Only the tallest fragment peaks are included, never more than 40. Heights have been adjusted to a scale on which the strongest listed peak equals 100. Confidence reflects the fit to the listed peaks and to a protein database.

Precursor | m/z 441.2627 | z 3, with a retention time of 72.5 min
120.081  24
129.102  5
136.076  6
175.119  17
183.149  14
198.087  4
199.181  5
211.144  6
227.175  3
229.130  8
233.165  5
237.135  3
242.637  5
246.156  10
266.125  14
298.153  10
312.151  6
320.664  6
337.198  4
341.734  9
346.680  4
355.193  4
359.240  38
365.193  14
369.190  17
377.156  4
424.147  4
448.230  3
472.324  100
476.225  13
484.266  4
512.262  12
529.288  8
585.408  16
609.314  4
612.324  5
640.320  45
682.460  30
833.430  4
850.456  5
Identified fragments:
175.119 → y1
246.156 → y2
359.240 → y3
472.324 → y4
585.408 → y5
682.460 → y6
341.734 → y6 2+
266.125 → b3
365.193 → b4
512.262 → b5
640.320 → b6
320.664 → b6 2+
369.190 → b7 2+
850.456 → b8
229.130 → y2-NH3
312.151 → b6-NH3 2+
833.430 → b8-NH3
337.198 → a4
484.266 → a5
612.324 → a6
183.149 → PL-CO internal
199.181 → LL-CO internal
211.144 → PL internal
227.175 → LL internal
237.135 → HV internal
120.081 → Imm-F
Possible identities: {"GAHVFQPLLIAR": "99%"}
Modifications: none
Formula: C62H100N18O14
Calculated monoisotopic mass: 1320.7666 Da
Share of listed intensity explained: 84%
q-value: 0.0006
Source protein: Leucine-rich repeat LGI family member 4 (LGI4, Q8N135)
Location: 452-463
Neutral mass: 1320.766 Da
Order taken from the database: G1-H3

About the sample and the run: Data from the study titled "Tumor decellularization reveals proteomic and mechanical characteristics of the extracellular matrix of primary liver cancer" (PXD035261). The sample comes from Homo sapiens. Digest: trypsin. Mass spectrometer: Orbitrap Fusion Lumos. Fragmentation method: HCD.